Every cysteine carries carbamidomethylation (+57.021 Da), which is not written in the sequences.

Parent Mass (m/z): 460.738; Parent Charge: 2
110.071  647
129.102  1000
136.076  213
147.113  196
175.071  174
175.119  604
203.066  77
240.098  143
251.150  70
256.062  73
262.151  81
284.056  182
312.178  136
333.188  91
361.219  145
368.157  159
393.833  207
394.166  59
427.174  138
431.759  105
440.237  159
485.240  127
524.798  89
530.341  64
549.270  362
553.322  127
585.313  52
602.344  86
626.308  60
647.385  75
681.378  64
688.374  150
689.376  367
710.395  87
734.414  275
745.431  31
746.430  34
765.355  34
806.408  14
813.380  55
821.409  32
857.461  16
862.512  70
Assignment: [-17.0265]-QQQLQHR
Match probability: 50%
Other candidates: [-17.0265]-QQQIQHR 50%
The I/L forms fit the peaks equally well.
Observed mass: 919.461 Da
Annotation for the first candidate: y1 175.119 | y2 312.178 | y3 440.237 | y4 553.322 | y5 681.378 | b2 240.098 | b3 368.157 | immonium H 110.071

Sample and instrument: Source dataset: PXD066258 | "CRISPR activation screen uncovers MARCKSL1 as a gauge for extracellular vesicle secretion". Organism of origin: Homo sapiens. The protease used was trypsin. Note that fragmentation was by HCD.